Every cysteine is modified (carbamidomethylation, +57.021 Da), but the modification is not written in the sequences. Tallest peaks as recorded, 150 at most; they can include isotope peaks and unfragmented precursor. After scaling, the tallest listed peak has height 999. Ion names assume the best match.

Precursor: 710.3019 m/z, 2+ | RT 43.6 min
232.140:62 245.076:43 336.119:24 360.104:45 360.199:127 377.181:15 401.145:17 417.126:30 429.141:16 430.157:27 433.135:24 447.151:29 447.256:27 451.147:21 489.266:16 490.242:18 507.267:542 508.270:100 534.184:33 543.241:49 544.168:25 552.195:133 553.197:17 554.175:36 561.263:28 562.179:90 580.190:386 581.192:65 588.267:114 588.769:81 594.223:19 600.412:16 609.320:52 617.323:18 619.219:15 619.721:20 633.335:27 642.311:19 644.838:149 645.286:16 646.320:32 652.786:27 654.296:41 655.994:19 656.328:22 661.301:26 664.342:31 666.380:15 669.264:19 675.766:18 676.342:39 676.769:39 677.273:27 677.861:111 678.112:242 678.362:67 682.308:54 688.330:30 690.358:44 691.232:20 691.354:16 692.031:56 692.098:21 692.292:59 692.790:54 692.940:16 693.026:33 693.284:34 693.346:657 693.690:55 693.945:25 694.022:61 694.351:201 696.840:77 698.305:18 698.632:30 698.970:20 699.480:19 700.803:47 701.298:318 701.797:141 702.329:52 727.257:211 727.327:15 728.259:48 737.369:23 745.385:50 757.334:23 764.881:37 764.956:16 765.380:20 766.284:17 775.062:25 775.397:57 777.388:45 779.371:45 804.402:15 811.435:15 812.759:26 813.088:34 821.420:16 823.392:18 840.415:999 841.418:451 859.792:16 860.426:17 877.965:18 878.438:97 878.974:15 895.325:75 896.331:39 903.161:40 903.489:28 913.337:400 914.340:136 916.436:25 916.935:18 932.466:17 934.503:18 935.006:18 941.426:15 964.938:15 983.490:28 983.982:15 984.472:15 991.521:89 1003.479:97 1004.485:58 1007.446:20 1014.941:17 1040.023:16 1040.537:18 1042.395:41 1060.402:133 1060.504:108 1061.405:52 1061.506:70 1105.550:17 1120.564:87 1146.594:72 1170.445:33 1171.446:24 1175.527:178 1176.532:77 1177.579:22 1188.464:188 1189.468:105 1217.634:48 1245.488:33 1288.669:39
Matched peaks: 840.415 is y6; 693.346 is y5; 507.267 is y4; 841.418 is y6+i; 913.337 is b7; 580.190 is b5; 701.298 is prec-H2O(2+); 727.257 is b6; 1188.464 is b9; 1175.527 is y9; 701.797 is prec-H2O(2+)+i; 914.340 is b7+i; 552.195 is a5; 1060.402 is b8; 360.199 is y3; 588.267 is y9(2+); 1060.504 is y8; 1189.468 is b9+i; 508.270 is y4+i; 1003.479 is y7; 562.179 is b5-H2O; 588.769 is y9(2+)+i; 1176.532 is y9+i; 895.325 is b7-H2O; 1061.506 is y8+i; 581.192 is b5+i; 232.140 is y2; 1004.485 is y7+i; 1061.405 is b8+i; 728.259 is b6+i; 360.104 is b3; 245.076 is b2; 1042.395 is b8-H2O; 896.331 is b7-H2O+i; 1170.445 is b9-H2O; 1245.488 is b10; 417.126 is b4; 652.786 is y10(2+); 1171.446 is b9-H2O+i; 336.119 is internal DGY; 823.392 is y6-NH3; 490.242 is y4-NH3; 553.197 is a5+i
Likeliest peptide: DEDGYFWFQGR - confident, 99%
Modifications: none
Chemical formula: C66H82N16O20
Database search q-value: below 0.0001
Order not fixed by the main ion series: none

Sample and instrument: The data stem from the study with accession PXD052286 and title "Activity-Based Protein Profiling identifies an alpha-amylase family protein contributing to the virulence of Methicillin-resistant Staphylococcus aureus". The specimen is from Staphylococcus aureus. Recorded for this sample: strain: USA300 JE2; material: cells; medium: tryptic soy agar with 100 mM MgCl2; time: 24 h growth; extract: streptavidin enrichment of probe-labelled proteins. Proteolysis was carried out with trypsin. Precursors were fragmented using CID; instrument: LTQ Orbitrap.